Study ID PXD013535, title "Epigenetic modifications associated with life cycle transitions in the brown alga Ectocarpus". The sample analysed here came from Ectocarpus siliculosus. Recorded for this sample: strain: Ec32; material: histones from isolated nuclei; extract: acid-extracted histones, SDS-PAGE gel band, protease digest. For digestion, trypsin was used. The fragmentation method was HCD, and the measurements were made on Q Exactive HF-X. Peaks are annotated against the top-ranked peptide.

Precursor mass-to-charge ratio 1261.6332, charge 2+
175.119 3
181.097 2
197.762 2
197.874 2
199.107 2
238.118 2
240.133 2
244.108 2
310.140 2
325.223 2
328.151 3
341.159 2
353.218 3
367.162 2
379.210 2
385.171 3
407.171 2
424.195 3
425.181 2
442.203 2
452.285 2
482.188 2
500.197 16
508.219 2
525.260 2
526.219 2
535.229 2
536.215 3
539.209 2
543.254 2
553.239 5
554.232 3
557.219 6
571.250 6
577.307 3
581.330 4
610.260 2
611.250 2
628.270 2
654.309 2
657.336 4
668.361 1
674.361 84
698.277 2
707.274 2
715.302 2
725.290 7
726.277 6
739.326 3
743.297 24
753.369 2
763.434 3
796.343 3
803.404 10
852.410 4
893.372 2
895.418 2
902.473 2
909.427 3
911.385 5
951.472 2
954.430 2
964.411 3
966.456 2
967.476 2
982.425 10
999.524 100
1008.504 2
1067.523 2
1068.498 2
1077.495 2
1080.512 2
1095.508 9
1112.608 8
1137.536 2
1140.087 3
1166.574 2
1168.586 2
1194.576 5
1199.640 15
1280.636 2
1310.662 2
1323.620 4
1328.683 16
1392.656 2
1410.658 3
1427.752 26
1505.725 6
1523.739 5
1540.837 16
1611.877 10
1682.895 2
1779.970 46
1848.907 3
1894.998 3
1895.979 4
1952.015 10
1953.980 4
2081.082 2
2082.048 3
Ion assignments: 999.524 is y9, 674.361 is y6, 1779.970 is y17, 1427.752 is y13, 743.297 is b7, 500.197 is int. PTEGD, 1540.837 is y14, 1328.683 is y12, 1199.640 is y11, 1611.877 is y15, 803.404 is y7, 1952.015 is y19, 982.425 is b10, 1095.508 is b11, 1112.608 is y10, 725.290 is b7-H2O, 571.250 is b5, 1505.725 is b15-H2O, 553.239 is b5-H2O, 911.385 is b9, 1194.576 is b12, 1523.739 is b15, 657.336 is y6-NH3, 1323.620 is b13, 581.330 is int. PAAIVE, 1894.998 is y18, 175.119 is y1, 353.218 is int. PAAI, 964.411 is b10-H2O, 1848.907 is b18, 1140.087 is y22 2+, 424.195 is b4-H2O, 1410.658 is b14, 385.171 is int. GPTE, 328.151 is int. PTE, 577.307 is y5, 1682.895 is y16, 543.254 is a5, 452.285 is int. PAAIV, 610.260 is b6-H2O, 1077.495 is b11-H2O, 902.473 is y8, 628.270 is b6, 1168.586 is y23 2+, 310.140 is int. PTE-H2O, 240.133 is int. PAA, 379.210 is y3, 181.097 is int. PT-H2O, 199.107 is int. PT, 442.203 is b4, 893.372 is b9-H2O, 715.302 is a7, 244.108 is b2, 341.159 is b3, 1310.662 is y12-H2O, 954.430 is a10
Possible sequences:
1. WGPTEGDPAAIVESIPVEPPTGFR | firm, 99%
Mods: none; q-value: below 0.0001; Protein match: non-specific serine/threonine protein kinase (Esi_0060_0082, D8LQT3); Residues: 247-270; Protein's organism: Ectocarpus siliculosus; Precursor neutral mass: 2521.252 Da; Order not fixed by the main ion series: P20-T21, G22-F23